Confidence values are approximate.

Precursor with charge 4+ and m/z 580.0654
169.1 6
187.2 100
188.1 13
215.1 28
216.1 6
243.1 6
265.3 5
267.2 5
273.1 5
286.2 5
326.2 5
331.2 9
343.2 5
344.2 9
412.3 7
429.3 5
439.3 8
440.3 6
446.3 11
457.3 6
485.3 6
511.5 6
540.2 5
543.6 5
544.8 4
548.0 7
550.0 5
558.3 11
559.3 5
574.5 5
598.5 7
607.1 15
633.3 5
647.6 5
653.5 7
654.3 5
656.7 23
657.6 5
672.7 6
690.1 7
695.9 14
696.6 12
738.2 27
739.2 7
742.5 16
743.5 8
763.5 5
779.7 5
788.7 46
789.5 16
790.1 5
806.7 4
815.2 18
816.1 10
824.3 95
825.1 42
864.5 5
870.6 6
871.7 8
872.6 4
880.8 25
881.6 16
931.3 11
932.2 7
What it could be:
1) DVAGNTLATYVQDVKPAKDAIK (confident)
PTMs: none; Formula: C102H169N27O34; Precursor mass error: -0.0 ppm; Intensity explained: 62%; Backbone bonds with an ion: 15 of 21; Taxon: Ruminiclostridium cellulolyticum
Peak identities:
a2+	187.2
b2+	215.1
b3+	286.2
y3+	331.2
b4+	343.2
b5-H2O+	439.3
y4+	446.3
b5+	457.3
y9++	485.3
b6+	558.3
b6+ 13C	559.3
y5+	574.5
y11++	607.1
y12++	656.7
y13++	738.2
y7+	742.5
y7+ 13C	743.5
y14++ or b15++	788.7
y15-H2O++	815.2
y15++	824.3
y8+	870.6
y16-H2O++	871.7
y16++	880.8
y17++	931.3

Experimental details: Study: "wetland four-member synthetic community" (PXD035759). Conditions of this sample: organism: Ruminiclostridium cellulolyticum + Desulfovibrio vulgaris + Methanospirillum hungatei + Methanosaeta concilii; strain: H10 + Hildenborough + JF-1 + GP6; material: cells (quad-culture cell pellet); medium: modified VM medium with 10 g/L cellulose. Protein cleavage by trypsin. The fragmentation method was HCD, and the measurements were made on LTQ Orbitrap Elite. Fragments were measured at unit resolution, so match them within 0.5 m/z.